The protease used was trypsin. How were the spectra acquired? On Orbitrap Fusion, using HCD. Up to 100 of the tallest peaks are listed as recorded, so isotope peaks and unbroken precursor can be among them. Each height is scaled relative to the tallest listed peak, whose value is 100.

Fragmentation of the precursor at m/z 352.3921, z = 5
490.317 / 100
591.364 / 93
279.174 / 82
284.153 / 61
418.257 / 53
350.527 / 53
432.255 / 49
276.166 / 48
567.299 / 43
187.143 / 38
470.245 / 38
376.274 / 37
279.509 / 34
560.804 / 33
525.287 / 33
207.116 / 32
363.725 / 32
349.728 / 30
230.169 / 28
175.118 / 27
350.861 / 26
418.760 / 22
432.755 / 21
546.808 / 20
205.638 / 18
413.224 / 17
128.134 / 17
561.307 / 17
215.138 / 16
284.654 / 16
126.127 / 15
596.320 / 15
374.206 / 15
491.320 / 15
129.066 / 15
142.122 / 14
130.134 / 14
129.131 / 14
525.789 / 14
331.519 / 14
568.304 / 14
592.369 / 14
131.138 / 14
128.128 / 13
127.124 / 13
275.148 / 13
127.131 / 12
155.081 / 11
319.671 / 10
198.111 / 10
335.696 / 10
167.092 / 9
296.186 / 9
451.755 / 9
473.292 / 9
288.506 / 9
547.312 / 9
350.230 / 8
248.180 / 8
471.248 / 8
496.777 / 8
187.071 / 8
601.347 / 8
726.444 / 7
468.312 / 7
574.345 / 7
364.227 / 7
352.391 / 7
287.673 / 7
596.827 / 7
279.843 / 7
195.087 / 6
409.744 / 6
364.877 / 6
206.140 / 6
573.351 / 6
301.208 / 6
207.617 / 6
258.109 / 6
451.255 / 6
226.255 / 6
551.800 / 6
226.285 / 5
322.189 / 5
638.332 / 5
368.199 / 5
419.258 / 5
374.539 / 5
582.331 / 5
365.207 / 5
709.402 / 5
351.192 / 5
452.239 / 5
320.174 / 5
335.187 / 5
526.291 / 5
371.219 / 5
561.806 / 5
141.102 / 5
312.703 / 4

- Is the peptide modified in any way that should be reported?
  Yes, the following: a TMT 6/10/11-plex tag on the N-terminus.

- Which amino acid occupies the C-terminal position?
  That is arginine (R).

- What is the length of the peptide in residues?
  It has 15 residues.

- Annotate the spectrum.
  175.118: y1 +R, 276.166: y2 +T, 413.224: y3 +H, 207.116: y3++, 470.245: y4 +G, 567.299: y5 +P, 284.153: y5++, 638.332: y6 +A, 319.671: y6++, 726.444: b5, 363.725: b5++, 432.255: b6++ +H, 288.506: b6+++, 496.777: b7++ +E, 331.519: b7+++, 525.287: b8++ +G, 350.527: b8+++, 560.804: b9++ +A, 374.206: b9+++, 596.320: b10++ +A, 198.111: y3-H2O++, 452.239: y4-H2O, 275.148: y5-H2O++, 468.312: b2-NH3, 551.800: b9-H2O++, 352.391: p^5, 129.066: int(GA), 155.081: int(PG), 167.092: int(GH-CO), 187.071: int(EG), 195.087: int(GH), 258.109: int(EGA), 230.169: whole tag, 126.127: reporter ion, 127.124: reporter ion, 127.131: reporter ion, 128.128: reporter ion, 128.134: reporter ion, 129.131: reporter ion, 130.134: reporter ion, 131.138: reporter ion, 207.617: y3++ iso1, 284.654: y5++ iso1, 320.174: y6++ iso1, 350.861: b8+++ iso1, 351.192: b8+++ iso2, 364.227: b5++ iso1, 374.539: b9+++ iso1, 432.755: b6++ iso1, 471.248: y4 iso1, 525.789: b8++ iso1, 526.291: b8++ iso2, 561.307: b9++ iso1, 561.806: b9++ iso2, 568.304: y5 iso1, 596.827: b10++ iso1

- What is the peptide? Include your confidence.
  * (tmt)-VRPSGHEGAAPGHTR, probability 0.99